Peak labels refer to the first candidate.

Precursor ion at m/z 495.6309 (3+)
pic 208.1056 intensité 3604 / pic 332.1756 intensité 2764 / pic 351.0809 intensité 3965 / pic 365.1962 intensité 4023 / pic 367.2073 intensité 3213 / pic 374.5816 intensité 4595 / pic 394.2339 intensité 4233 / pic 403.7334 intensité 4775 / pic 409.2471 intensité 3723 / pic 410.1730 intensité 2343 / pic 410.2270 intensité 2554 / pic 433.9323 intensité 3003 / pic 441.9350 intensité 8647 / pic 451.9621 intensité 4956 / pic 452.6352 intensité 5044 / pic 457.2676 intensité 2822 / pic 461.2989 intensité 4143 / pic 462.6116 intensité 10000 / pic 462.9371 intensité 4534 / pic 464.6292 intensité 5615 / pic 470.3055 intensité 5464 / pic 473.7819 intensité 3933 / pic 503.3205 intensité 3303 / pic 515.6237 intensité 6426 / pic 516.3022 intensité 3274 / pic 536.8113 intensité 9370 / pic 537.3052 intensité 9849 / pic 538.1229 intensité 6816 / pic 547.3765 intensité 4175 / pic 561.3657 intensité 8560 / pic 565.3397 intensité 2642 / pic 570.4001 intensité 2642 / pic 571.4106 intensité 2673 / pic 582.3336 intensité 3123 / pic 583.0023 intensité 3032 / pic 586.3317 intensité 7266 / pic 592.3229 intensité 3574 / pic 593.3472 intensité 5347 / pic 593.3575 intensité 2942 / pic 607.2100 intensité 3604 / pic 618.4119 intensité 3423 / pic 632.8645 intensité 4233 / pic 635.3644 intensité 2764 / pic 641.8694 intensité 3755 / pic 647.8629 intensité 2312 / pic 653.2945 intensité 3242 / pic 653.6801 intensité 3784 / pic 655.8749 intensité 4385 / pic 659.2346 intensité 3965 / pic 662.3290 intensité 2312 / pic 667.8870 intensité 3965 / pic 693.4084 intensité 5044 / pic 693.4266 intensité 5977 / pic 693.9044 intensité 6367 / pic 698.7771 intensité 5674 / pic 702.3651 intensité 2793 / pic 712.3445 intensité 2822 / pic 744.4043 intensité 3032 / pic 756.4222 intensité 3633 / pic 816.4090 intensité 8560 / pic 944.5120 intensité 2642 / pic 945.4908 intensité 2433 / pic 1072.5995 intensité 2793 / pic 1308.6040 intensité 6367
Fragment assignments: y5 at 702.3651, y6 +N at 816.4090, y7 +K at 944.5120, y8 +K at 1072.5995, y8^2+ at 536.8113, y9^2+ +L at 593.3472, y11^2+ +SL at 693.4084, b11^2+ at 655.8749, y11^2+ M+1 at 693.9044
Best hit: VSLLKKNWQNVR, probable
Theoretical neutral mass: 1483.8623 Da; Share of listed intensity explained: 17%; Cleavages seen: 7 of 11; From protein: Large ribosomal subunit protein uL1 (Rpl10a, P53026); Residues: 191-202; Protein's organism: Mus musculus; Measured neutral mass: 1483.871 Da; Order not fixed by the main ion series: S2-L3, W8-V11

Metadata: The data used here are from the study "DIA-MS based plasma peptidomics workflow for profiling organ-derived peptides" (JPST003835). Sample species: Mus musculus. Conditions of this sample: material: liver; extract: endogenous peptide extract. Digestion: none; peptides measured without protease treatment. Acquisition instrument: timsTOF HT.